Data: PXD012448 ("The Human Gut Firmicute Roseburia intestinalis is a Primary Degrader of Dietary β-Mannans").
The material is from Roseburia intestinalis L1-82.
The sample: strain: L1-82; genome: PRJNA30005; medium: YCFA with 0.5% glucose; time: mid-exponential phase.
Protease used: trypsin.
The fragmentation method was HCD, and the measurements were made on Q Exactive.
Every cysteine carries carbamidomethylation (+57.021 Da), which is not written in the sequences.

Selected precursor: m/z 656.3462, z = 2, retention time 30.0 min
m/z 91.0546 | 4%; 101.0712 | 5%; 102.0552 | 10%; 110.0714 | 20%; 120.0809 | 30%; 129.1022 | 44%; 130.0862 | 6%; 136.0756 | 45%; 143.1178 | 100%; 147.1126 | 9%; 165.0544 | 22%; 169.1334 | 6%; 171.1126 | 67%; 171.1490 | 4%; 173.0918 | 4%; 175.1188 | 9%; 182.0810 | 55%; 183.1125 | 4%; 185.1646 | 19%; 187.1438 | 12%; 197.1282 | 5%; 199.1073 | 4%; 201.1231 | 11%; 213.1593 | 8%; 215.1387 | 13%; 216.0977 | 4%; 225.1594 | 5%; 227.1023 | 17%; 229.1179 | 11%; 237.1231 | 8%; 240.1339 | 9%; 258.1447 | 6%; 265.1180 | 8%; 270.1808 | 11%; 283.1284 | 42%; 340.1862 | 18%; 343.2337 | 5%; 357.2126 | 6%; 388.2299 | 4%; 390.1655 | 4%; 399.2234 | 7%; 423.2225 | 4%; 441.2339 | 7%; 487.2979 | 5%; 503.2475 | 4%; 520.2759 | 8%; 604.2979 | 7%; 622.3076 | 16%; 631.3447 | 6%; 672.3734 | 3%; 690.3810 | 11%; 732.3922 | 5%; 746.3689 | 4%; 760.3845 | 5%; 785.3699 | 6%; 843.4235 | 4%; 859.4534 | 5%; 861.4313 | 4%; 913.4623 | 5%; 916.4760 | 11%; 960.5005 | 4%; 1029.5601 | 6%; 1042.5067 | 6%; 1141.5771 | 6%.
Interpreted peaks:
182.0810	y1
283.1284	y2
622.3076	y5
785.3699	y6
913.4623	y7
1042.5067	y8
1141.5771	y9
171.1126	b2
270.1808	b3
399.2234	b4
690.3810	b6
916.4760	b8
1029.5601	b9
265.1180	y2-H2O
604.2979	y5-H2O
672.3734	b6-H2O
143.1178	a2
187.1438	LT-CO internal
197.1282	LT-H2O internal
199.1073	PE-CO internal
201.1231	VE-CO internal
215.1387	LT internal
227.1023	PE internal
229.1179	VE internal
240.1339	EK-H2O internal
258.1447	EK internal
340.1862	PEL internal
357.2126	VEK internal
390.1655	YPE internal
441.2339	PELT internal
503.2475	YPEL internal
520.2759	VEKY internal
102.0552	immonium E
136.0756	immonium Y
Top candidate: AVVEKYPELTY 0.99
Monoisotopic mass: 1310.6758 Da
Matched intensity: 68%
Bonds covered: 8 of 10
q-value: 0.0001
Precursor neutral mass: 1310.678 Da
Residues the ladder does not order: A1-V2, P7-E8